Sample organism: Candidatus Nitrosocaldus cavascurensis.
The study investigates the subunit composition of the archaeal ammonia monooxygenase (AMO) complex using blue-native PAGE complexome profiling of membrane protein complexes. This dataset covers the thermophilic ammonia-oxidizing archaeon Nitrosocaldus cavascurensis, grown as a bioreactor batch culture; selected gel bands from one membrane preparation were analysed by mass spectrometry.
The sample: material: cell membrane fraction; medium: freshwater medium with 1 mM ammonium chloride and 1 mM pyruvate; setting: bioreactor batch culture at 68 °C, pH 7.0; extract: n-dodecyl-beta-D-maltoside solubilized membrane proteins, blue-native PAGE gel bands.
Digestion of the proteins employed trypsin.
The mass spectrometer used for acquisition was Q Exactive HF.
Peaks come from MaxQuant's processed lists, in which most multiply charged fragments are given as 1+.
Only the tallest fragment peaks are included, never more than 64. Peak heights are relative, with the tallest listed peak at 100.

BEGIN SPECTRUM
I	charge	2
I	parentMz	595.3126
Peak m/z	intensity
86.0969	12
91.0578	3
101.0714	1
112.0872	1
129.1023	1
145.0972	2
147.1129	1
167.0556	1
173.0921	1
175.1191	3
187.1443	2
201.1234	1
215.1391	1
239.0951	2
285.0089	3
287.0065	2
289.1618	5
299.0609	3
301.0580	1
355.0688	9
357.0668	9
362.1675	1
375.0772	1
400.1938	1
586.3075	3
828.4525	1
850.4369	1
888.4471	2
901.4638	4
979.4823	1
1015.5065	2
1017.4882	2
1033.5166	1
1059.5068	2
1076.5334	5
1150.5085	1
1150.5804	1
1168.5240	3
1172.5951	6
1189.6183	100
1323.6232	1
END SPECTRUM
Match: LPESIPIENR with a sodium ion in place of a proton (+21.982 Da); the site is not settled [highly likely]
Protein: Uncharacterized protein (NCAV_0122, A0A2K5ANV6)
Residues: 419-428
Protein's organism: Candidatus Nitrosocaldus
Measured neutral mass: 1188.611 Da
Peak labels: y(1) +R 175.1191, y(2) +N 289.1618, y(7) 828.4525, y(8) +E(na) 979.4823, y(9) +P 1076.5334, b(3) +LPE(na) 362.1675, b(8) 901.4638, b(9) +N 1015.5065, y(3)-H2O 400.1938, y(9)-NH3 1059.5068, parent-H2O²⁺ 586.3075, parent 1189.6183, immonium L/I 86.0969, immonium R-NH3 112.0872